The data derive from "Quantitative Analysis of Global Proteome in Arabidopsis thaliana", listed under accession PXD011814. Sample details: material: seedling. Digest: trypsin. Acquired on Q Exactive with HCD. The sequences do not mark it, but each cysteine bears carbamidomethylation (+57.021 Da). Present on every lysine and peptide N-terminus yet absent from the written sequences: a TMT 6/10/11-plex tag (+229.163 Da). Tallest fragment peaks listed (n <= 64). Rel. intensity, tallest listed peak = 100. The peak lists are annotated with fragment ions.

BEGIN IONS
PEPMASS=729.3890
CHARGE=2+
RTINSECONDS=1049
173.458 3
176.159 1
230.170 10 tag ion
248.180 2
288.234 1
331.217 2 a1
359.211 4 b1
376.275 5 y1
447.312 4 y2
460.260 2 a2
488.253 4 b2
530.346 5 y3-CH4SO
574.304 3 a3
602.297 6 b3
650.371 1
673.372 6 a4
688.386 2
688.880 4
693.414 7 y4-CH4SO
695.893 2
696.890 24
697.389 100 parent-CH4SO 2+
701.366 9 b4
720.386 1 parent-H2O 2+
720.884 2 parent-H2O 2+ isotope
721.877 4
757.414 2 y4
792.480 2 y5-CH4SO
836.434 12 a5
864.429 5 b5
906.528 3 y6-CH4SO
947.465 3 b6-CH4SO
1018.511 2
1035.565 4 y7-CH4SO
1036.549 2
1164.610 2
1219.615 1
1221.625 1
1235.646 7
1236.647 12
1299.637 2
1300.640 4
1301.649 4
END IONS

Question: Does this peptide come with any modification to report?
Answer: Yes (oxidation on M6).

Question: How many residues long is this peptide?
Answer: Residues: 8.

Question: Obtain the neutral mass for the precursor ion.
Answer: Applying (m/z − 1.00728) × 2 yields 1456.763 Da.

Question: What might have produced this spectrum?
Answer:
1. EENVYM[Oxidation]AK: high, 99%

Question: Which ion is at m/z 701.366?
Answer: The peak at m/z 701.366 is the ion b4, which here means the first 4 residues (EENV), charge 1+.

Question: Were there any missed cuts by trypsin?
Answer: None were missed.